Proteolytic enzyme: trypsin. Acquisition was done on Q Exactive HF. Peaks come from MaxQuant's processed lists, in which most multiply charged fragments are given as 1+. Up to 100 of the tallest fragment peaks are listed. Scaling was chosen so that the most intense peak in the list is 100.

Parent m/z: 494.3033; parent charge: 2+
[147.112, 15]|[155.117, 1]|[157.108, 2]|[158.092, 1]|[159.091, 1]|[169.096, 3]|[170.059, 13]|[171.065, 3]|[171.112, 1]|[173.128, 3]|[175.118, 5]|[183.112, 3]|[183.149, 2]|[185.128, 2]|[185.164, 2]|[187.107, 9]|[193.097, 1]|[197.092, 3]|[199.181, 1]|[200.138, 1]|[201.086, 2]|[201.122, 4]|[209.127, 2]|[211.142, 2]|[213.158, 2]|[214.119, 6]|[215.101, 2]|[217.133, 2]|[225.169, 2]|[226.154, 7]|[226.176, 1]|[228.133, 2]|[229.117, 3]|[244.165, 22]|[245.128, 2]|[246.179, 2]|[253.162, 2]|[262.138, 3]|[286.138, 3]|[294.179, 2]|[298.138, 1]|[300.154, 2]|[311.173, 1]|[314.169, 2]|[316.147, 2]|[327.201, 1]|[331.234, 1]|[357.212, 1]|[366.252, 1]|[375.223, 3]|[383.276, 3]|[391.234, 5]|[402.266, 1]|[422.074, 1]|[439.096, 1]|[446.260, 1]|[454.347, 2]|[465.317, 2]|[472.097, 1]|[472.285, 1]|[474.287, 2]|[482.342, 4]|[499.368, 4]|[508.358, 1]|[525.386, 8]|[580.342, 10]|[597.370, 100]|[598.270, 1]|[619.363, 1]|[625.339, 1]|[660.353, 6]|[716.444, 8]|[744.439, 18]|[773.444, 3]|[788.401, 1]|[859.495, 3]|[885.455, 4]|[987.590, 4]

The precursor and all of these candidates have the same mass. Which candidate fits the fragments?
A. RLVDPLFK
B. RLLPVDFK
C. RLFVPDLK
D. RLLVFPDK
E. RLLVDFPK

E: RLLVDFPK.

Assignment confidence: 99%
Annotated peaks:
147.112 → y_1
185.164 → internal-LV-CO
187.107 → internal-VD-CO
213.158 → internal-LV
215.101 → internal-VD
217.133 → internal-FP-CO
226.154 → y_2-H2O
244.165 → y_2
245.128 → internal-FP
253.162 → b_2-NH3
366.252 → b_3-NH3
383.276 → b_3
391.234 → y_3
454.347 → a_4
465.317 → b_4-NH3
482.342 → b_4
580.342 → b_5-NH3
597.370 → b_5
716.444 → a_6
744.439 → b_6
987.590 → parent